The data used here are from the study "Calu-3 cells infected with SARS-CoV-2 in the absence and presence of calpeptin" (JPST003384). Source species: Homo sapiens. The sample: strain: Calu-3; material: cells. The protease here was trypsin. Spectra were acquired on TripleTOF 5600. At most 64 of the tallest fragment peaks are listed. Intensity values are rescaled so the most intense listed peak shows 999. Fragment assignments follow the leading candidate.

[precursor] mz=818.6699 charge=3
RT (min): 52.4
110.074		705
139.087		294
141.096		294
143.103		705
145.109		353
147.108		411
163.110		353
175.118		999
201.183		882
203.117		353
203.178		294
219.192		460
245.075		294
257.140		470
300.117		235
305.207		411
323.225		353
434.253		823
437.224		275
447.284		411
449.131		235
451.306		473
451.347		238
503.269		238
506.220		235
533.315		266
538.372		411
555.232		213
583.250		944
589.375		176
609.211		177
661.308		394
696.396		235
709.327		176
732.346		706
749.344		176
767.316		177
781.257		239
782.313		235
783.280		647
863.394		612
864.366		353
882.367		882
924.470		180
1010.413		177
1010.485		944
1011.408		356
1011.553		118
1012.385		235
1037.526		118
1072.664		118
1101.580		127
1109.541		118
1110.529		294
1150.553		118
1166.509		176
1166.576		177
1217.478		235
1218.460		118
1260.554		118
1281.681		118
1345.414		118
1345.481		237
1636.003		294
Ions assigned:
175.118 → y1 +R
661.308 → y5
732.346 → y6 +A
863.394 → y7 +M
1109.541 → y9 +VF
434.253 → b1 +(+304.21)-E
583.250 → b2 +C(+45.99)
882.367 → b5 +PSD
1011.408 → b6 +E
1345.481 → b10
864.366 → b5-H2O
300.117 → int. PSD
110.074 → imm. H
Peptide matches:
1) (+304.21)-EC(+45.99)PSDEC(+45.99)GAGVFMASHFDR (confidence 0.99)
Monoisotopic mass: 2452.9885 Da | Error: -0.3 ppm | Matched intensity: 33% | Source protein: Ubiquitin-ribosomal protein eS31 fusion protein (RPS27A, P62979)